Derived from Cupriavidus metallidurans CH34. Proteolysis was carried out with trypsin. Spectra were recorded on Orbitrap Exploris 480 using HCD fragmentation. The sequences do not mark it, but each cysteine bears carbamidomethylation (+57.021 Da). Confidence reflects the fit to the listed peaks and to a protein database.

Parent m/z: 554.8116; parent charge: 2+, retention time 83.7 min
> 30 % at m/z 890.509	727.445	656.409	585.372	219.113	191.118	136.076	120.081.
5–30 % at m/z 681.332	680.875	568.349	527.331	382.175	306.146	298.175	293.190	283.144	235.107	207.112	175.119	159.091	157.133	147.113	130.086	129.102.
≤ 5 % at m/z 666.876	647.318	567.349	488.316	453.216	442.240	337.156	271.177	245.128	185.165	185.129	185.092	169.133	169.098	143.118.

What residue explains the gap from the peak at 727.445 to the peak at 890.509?
The gap is 163.064, which matches tyrosine (Y), residue mass 163.063.

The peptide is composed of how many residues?
Peptide length = 10 residues.

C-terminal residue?
It is arginine (R).

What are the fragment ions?
120.081	immonium F
136.076	immonium Y
169.098	AP internal
175.119	y1
185.092	PS internal
191.118	a2
207.112	YA-CO internal
219.113	b2
235.107	YA internal
271.177	y2-NH3
293.190	y5^2
298.175	PSL internal
306.146	YAA internal
382.175	b3
453.216	b4
488.316	y4
568.349	y5-NH3
585.372	y5
656.409	y6
727.445	y7
890.509	y8

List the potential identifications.
* AFYAAPSLIR (confidence 99%)